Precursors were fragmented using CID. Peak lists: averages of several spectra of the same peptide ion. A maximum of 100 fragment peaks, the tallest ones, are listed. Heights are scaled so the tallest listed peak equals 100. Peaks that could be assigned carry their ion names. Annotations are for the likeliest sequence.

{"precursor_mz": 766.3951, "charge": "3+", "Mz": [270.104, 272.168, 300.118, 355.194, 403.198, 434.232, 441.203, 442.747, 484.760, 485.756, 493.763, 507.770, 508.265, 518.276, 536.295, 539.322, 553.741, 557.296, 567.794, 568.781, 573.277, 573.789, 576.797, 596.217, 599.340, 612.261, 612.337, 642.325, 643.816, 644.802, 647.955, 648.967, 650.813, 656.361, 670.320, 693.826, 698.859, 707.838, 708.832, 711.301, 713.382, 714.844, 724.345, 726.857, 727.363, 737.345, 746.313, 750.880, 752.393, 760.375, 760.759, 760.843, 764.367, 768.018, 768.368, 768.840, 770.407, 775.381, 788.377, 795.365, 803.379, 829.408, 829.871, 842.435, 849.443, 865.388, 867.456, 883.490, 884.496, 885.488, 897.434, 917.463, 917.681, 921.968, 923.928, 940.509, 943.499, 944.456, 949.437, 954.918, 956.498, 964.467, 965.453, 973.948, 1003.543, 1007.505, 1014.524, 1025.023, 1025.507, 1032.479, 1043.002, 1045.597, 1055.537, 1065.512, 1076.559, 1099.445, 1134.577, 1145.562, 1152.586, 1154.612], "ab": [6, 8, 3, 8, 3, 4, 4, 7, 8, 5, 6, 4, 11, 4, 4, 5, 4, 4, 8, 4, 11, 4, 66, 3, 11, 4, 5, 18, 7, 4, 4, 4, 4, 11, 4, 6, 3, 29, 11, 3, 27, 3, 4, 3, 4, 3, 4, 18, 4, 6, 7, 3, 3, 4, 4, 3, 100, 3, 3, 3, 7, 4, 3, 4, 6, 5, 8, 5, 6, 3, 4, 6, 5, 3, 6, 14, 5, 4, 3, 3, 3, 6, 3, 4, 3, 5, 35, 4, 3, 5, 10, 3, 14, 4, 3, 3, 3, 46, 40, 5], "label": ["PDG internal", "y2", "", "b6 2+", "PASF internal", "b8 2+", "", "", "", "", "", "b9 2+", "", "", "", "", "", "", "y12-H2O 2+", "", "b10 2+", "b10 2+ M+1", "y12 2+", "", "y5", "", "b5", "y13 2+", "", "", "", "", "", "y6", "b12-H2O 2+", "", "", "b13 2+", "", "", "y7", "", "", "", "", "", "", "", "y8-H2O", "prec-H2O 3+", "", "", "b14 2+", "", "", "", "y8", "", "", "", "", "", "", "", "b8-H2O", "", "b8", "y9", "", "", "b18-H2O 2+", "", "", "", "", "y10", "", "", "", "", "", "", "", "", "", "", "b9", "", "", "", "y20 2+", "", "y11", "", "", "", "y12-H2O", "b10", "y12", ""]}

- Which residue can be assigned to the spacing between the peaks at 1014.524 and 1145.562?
  The gap is 131.038, which matches methionine (M), residue mass 131.040.

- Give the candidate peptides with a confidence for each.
  VIENRPASFMPDGIGGGLDVPR
Certainty: very high, 99%

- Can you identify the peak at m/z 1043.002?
  The ion y20 2+ gives the peak at m/z 1043.002; it corresponds to the last 20 residues (ENRPASFMPDGIGGGLDVPR), charge 2+.

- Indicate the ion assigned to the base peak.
  The peak at m/z 770.407 is assigned to y8, which represents the last 8 residues (GGGLDVPR), charge 1+.